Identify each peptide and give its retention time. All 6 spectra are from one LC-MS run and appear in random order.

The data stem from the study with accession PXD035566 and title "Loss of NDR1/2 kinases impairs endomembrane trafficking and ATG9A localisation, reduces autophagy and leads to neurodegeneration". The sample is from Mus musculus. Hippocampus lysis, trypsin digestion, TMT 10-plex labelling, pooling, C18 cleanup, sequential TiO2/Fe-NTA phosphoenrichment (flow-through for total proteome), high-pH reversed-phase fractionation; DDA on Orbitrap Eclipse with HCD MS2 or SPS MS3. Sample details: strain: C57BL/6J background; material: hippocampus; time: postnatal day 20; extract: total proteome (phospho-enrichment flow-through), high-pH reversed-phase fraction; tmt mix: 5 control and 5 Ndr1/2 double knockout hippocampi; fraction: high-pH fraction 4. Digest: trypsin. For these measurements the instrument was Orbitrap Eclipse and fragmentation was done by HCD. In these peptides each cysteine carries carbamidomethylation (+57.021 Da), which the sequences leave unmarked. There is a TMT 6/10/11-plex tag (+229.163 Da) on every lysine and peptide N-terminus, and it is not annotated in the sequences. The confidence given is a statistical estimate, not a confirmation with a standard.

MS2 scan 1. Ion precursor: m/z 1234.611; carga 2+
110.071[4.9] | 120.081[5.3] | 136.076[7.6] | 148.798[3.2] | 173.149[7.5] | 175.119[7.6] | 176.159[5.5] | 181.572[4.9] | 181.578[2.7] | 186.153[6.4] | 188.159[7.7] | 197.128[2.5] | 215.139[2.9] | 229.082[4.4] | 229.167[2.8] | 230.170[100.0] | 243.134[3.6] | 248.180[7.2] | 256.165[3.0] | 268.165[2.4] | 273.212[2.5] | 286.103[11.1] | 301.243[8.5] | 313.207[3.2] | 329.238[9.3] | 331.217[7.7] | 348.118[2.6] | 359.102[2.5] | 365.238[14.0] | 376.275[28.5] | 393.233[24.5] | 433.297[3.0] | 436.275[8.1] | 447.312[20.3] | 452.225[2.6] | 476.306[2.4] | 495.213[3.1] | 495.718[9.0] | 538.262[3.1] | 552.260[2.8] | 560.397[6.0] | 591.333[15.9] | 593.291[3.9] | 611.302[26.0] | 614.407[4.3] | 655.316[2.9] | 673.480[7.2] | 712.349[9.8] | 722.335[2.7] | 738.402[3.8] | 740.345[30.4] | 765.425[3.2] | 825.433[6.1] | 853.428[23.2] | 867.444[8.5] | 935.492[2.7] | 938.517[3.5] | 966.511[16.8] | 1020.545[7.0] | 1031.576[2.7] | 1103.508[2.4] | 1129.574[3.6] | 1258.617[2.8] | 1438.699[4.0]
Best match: YW[Dioxidation]ELIYEDCM[Oxidation]DLIAK (prob. 0.90)
Ions assigned: 230.170: whole tag; 740.345: b3; 376.275: y1; 611.302: b2; 393.233: b1; 853.428: b4; 447.312: y2; 966.511: b5; 365.238: a1; 712.349: a3; 136.076: Y immonium; 673.480: y4; 825.433: a4; 560.397: y3; 1438.699: y10-CH4SO; 593.291: b2-H2O; 243.134: internal-EL; 1129.574: b6; 938.517: a5; 215.139: internal-EL-CO; 1258.617: b7; 722.335: b3-H2O; 1031.576: y7-CH4SO; 348.118: internal-W[Dioxidation]E
Elution time: 140.9 minutes

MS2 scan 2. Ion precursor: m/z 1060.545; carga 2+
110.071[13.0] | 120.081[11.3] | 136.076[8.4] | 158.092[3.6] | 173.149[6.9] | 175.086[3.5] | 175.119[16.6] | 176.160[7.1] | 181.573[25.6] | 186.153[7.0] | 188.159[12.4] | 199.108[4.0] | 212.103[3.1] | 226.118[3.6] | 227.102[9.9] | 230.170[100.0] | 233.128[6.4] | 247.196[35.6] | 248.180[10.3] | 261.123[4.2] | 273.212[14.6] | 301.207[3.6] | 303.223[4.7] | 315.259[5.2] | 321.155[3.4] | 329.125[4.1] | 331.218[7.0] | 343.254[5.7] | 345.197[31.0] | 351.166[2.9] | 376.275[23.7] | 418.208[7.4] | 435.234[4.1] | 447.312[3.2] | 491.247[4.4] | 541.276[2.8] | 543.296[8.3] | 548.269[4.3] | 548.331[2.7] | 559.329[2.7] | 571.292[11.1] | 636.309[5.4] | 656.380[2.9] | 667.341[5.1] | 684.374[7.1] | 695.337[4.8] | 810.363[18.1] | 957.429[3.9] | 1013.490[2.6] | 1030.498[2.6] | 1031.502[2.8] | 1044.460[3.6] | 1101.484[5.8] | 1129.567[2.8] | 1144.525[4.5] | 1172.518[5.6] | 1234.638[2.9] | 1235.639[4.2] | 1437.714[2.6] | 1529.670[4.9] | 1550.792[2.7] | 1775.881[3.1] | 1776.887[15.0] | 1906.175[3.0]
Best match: DPELW[Oxidation]GSVLLESNPYR (prob. 0.90)
Ions assigned: 230.170: whole tag; 345.197: b1; 175.119: y1; 571.292: b3; 136.076: Y immonium; 543.296: a3; 418.208: y3-NH3; 684.374: b4; 636.309: y5; 1235.639: y11 isotope; 435.234: y3; 158.092: y1-NH3; 321.155: y2-NH3; 1775.881: y15; 1234.638: y11; 656.380: a4; 1031.502: b7 isotope; 1129.567: b8; 1030.498: b7
Elution time: 132.2 minutes

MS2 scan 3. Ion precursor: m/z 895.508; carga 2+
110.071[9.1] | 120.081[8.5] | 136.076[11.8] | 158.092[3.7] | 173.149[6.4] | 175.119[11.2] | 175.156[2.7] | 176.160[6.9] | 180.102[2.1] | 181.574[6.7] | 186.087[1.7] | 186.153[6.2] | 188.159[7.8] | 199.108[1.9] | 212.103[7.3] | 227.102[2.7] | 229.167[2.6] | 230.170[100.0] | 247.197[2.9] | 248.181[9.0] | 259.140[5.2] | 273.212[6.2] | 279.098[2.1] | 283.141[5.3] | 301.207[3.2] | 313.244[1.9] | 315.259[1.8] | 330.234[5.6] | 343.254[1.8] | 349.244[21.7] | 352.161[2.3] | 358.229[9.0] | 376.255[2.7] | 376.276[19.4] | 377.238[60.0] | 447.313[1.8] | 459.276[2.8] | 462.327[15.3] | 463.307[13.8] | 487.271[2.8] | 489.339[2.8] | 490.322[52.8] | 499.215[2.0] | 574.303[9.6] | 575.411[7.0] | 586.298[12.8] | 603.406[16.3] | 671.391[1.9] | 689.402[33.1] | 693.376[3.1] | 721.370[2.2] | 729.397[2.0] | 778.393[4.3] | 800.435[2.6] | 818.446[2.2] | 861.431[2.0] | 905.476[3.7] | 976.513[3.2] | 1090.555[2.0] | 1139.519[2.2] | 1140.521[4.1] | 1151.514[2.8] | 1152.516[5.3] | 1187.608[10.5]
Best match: FLIPNASQ[Deamidated]PESK (prob. 0.99)
Ions assigned: 230.170: whole tag; 377.238: b1; 490.322: b2; 689.402: y4; 349.244: a1; 376.276: y1; 603.406: b3; 462.327: a2; 463.307: y2; 1187.608: y9; 120.081: F immonium; 212.103: internal-PN; 575.411: a3; 283.141: internal-PNA; 905.476: y6; 158.092: internal-NA-CO; 976.513: y7; 227.102: internal-Q[Deamidated]P; 800.435: y5-H2O; 818.446: y5; 499.215: internal-PNASQ[Deamidated]; 1090.555: y8; 199.108: internal-Q[Deamidated]P-CO; 671.391: y4-H2O; 186.087: internal-NA
Elution time: 97.6 minutes

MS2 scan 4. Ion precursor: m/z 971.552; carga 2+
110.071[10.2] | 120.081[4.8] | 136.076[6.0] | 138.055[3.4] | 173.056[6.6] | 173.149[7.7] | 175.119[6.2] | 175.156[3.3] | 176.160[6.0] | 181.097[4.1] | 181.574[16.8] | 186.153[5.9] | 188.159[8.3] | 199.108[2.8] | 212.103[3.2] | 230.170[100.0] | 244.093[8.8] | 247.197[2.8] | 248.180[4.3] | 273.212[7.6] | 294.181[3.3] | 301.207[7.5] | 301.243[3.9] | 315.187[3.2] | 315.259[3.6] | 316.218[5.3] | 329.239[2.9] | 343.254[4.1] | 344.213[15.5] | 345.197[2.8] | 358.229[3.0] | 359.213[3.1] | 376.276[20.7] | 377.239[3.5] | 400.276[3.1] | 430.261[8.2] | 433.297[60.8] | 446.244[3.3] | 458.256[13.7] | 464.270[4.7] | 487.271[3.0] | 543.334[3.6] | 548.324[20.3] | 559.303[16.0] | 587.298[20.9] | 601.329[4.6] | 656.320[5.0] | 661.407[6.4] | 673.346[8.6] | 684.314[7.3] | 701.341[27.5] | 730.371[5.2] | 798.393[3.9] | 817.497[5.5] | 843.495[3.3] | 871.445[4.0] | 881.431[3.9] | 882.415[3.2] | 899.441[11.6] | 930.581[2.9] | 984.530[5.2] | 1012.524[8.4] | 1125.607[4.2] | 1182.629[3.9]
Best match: NNENPTLLGVLN[Deamidated]GK (prob. 0.99)
Ions assigned: 230.170: whole tag; 433.297: y2; 701.341: b4; 587.298: b3; 376.276: y1; 548.324: y3; 559.303: a3; 344.213: b1; 458.256: b2; 899.441: b6; 244.093: internal-NE; 673.346: a4; 1012.524: b7; 430.261: a2; 684.314: b4-NH3; 173.056: internal-N[Deamidated]G; 661.407: y4; 817.497: y6; 316.218: a1; 984.530: a7; 1125.607: b8; 181.097: internal-PT-H2O; 871.445: a6; 1182.629: b9; 798.393: b5; 881.431: b6-H2O; 212.103: internal-NP; 882.415: b6-NH3; 930.581: y7; 199.108: internal-PT
Elution time: 105.4 minutes

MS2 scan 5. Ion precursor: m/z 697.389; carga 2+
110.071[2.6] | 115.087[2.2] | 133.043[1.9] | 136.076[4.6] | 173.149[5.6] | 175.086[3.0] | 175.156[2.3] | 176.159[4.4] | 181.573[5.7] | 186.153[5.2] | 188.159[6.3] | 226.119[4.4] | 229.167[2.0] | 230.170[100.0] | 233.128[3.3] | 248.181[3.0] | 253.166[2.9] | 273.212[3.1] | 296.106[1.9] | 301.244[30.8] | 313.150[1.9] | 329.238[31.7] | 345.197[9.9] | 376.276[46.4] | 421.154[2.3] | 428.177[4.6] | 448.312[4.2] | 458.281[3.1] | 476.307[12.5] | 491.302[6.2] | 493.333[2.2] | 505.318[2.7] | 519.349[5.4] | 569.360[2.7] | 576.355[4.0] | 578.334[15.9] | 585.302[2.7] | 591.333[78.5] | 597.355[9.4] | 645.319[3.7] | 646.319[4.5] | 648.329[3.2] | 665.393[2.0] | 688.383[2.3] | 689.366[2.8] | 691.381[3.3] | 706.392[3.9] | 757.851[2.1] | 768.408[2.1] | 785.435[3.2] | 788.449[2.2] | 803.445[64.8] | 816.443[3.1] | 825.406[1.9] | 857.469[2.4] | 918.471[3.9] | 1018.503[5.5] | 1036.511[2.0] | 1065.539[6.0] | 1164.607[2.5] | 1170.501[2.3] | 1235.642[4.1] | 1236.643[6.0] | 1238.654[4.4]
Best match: VFDPQSDK (prob. 0.99)
Ions assigned: 230.170: whole tag; 591.333: b3; 803.445: y5; 376.276: y1; 329.238: b1; 301.244: a1; 578.334: y3; 476.307: b2; 491.302: y2; 1065.539: y7; 1018.503: b7; 428.177: internal-DPQS; 226.119: internal-PQ; 448.312: a2; 918.471: y6; 706.392: y4; 785.435: y5-H2O; 816.443: b5; 689.366: y4-NH3; 688.383: b4; 788.449: a5; 313.150: internal-PQS
Elution time: 66.2 minutes

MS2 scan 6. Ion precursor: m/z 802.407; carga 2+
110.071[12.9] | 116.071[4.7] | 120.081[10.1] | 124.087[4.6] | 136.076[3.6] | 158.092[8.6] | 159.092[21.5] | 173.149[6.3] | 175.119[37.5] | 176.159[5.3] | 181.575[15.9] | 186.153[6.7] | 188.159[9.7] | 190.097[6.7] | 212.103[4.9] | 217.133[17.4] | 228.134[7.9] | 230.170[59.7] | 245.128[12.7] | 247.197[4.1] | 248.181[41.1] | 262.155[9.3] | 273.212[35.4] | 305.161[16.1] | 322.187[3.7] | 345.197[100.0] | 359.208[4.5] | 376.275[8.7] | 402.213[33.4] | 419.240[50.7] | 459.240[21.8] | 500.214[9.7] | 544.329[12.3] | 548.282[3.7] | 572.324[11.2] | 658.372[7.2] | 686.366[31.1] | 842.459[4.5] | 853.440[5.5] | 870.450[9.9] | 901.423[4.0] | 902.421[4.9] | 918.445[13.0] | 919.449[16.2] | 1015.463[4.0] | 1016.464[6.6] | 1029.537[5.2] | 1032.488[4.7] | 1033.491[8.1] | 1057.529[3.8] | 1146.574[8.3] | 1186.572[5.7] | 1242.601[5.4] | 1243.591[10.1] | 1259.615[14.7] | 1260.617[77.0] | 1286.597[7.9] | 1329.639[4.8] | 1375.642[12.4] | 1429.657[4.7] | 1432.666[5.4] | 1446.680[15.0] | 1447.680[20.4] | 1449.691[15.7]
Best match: N[Deamidated]NLNPSWEPFR (prob. 0.99)
Ions assigned: 345.197: b1; 230.170: whole tag; 419.240: y3; 175.119: y1; 402.213: y3-NH3; 686.366: b4; 459.240: b2; 159.092: W immonium; 217.133: internal-PF-CO; 305.161: y2-NH3; 1259.615: y10; 918.445: y7; 245.128: internal-PF; 544.329: a3; 572.324: b3; 120.081: F immonium; 870.450: b6; 500.214: internal-PSWE; 158.092: y1-NH3; 228.134: internal-NL; 658.372: a4; 212.103: internal-NP; 1032.488: y8; 842.459: a6; 1015.463: y8-NH3; 901.423: y7-NH3; 548.282: y4; 322.187: y2
Elution time: 104.7 minutes